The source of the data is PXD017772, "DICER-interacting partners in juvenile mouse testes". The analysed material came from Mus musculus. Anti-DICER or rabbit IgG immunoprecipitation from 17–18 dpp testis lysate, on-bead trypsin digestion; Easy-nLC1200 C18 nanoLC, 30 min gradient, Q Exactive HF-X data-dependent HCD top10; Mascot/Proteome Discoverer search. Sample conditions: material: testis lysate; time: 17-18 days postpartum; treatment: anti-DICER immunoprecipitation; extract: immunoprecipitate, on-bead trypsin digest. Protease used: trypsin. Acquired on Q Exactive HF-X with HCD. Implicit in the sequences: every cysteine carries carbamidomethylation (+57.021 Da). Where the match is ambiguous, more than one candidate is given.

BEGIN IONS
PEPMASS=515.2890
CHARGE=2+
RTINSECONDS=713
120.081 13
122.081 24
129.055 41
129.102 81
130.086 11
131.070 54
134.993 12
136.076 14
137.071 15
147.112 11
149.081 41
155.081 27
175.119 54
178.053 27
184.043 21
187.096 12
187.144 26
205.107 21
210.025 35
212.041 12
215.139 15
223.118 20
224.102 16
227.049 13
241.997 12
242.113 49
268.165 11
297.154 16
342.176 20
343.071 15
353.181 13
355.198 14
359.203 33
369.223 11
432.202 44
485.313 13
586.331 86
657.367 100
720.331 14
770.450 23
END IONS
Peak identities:
y1 +K	147.112
y5	586.331
b6	657.367
y1-H2O	129.102
y1-NH3	130.086
y3-H2O	355.198
y6-H2O^2+	342.176
Top candidate: SIKDVNEPK [0.40]
Precursor neutral mass: 1028.563 Da